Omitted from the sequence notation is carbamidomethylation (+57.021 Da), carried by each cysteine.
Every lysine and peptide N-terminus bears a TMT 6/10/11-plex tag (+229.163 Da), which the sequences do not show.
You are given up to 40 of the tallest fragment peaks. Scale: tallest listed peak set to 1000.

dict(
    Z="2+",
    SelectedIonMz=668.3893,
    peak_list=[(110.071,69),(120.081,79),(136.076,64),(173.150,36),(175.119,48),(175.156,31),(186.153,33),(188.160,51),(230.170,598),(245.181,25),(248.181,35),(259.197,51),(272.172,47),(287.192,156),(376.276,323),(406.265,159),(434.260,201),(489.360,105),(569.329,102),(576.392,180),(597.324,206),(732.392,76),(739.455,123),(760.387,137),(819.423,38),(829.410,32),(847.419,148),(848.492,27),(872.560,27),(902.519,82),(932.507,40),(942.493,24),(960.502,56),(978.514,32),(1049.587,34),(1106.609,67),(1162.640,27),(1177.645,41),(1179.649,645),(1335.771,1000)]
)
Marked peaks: [(376.276, "y1"), (489.360, "y2"), (576.392, "y3"), (739.455, "y4"), (902.519, "y5"), (1049.587, "y6"), (287.192, "b1"), (434.260, "b2"), (597.324, "b3"), (760.387, "b4"), (847.419, "b5"), (960.502, "b6"), (829.410, "b5-H2O"), (942.493, "b6-H2O"), (259.197, "a1"), (406.265, "a2"), (569.329, "a3"), (732.392, "a4"), (819.423, "a5"), (932.507, "a6"), (1335.771, "precursor"), (120.081, "imm(F)"), (136.076, "imm(Y)"), (230.170, "whole tag")]
Suggested sequence: GFYYSLK (99%)
Share of listed intensity explained: 76%; Order taken from the database: none

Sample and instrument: This sample is of Homo sapiens origin. Experimental condition: material: esophageal biopsy; multiplexed: Barrett's esophagus, paired adjacent normal and non-Barrett's control biopsies. Enzymatic digestion was performed using trypsin. Spectrometer: Q Exactive HF-X. Note that fragments of known charge are reported as if singly charged.